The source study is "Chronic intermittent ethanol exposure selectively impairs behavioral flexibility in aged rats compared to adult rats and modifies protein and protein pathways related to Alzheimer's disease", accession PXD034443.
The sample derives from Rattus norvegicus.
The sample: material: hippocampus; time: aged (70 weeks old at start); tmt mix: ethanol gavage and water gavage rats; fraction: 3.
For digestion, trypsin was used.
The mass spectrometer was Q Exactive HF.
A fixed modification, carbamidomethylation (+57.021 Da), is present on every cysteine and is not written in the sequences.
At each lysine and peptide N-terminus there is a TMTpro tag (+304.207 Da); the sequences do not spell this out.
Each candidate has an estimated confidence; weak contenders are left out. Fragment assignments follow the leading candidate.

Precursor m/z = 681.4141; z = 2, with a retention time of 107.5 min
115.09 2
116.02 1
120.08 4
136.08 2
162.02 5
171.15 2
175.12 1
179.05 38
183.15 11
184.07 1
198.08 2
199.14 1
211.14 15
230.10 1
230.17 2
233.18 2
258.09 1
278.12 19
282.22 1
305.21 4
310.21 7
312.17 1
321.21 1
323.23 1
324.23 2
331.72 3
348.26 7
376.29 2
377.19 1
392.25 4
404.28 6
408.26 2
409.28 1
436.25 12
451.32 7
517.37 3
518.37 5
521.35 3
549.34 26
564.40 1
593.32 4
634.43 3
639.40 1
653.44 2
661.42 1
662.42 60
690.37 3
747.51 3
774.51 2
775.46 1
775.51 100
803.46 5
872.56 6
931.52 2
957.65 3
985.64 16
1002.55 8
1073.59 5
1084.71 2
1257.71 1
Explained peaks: 179.05: y1; 278.12: y2; 377.19: y3; 436.25: b1; 549.34: b2; 662.42: b3; 775.51: b4; 872.56: b5; 985.64: b6; 1084.71: b7; 408.26: a1; 521.35: a2; 634.43: a3; 747.51: a4; 957.65: a6; 171.15: internal-VV-CO; 183.15: internal-LP-CO; 199.14: internal-VV; 211.14: internal-LP; 310.21: internal-PLV; 324.23: internal-ILP; 409.28: internal-PLVV; 305.21: tag ion
Peptide matches: {"MIILPLVVC": "99%"}
Modified residues: only the fixed ones
Chemical formula: C57[13C]7H113N11[15N]2O14S2
Monoisotopic mass: 1360.8147 Da
Explained intensity: 77%
Measured neutral mass: 1360.814 Da
Cleavage: one end was not made by the enzyme